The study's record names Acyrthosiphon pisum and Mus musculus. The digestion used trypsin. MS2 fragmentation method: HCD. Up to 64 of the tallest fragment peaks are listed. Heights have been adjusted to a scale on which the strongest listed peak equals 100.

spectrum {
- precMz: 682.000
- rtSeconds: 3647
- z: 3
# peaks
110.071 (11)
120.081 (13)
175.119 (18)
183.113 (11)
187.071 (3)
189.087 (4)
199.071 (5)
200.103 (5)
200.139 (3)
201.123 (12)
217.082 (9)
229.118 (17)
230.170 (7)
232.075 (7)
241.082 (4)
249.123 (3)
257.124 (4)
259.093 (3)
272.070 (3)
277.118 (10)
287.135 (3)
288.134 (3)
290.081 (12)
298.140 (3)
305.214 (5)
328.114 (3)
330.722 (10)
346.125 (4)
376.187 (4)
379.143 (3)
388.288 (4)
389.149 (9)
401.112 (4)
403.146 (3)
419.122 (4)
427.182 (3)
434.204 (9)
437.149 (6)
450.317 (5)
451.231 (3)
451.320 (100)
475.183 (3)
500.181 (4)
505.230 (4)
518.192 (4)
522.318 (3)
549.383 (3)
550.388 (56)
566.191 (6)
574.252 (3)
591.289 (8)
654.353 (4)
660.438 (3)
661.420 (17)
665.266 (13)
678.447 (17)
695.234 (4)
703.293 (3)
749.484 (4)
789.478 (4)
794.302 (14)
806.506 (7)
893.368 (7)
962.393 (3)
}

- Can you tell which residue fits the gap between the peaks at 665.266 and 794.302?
  That is a gap of 129.036, so it matches glutamate (E) (residue mass 129.043).

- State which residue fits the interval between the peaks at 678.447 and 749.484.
  Gap: 71.037 | Match: alanine (A) | Residue mass: 71.037

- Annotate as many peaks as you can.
  - 451.320: y1 +K(tmtpro)
- 550.388: y2 +V
- 678.447: y3 +Q
- 749.484: y4 +A
- 806.506: y5 +G
- 229.118: b2 +VE
- 376.187: b3 +F
- 505.230: b4 +E
- 665.266: b5 +C(cam)
- 794.302: b6 +E
- 893.368: b7 +V
- 660.438: y3-H2O
- 661.420: y3-NH3
- 789.478: y5-NH3
- 962.393: b8-H2O
- 201.123: a2
- 187.071: internal EG
- 189.087: internal SE-CO
- 199.071: internal SE-H2O
- 200.103: internal AQ
- 217.082: internal SE
- 241.082: internal EE-H2O
- 249.123: internal EF-CO
- 257.124: internal GAQ
- 259.093: internal EE
- 272.070: internal EC(cam)-H2O
- 277.118: internal EF
- 290.081: internal EC(cam)
- 328.114: internal SEE-H2O
- 346.125: internal SEE
- 389.149: internal C(cam)EV
- 401.112: internal EC(cam)E-H2O
- 403.146: internal SEEG
- 419.122: internal EC(cam)E
- 437.149: internal FEC(cam)
- 518.192: internal EC(cam)EV
- 566.191: internal EFEC(cam)
- 120.081: F immonium
- 305.214: cleaved tag

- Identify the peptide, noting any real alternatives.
  VEFEC(cam)EVSEEGAQVK(tmtpro) - secure, 99%

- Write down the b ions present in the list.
  b2, b3, b4, b5, b6 and b7.

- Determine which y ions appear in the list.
  y1, y2, y3, y4 and y5.

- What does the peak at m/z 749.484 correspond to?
  Peak m/z 749.484 -> y4: the last 4 residues (AQVK), charge 1+.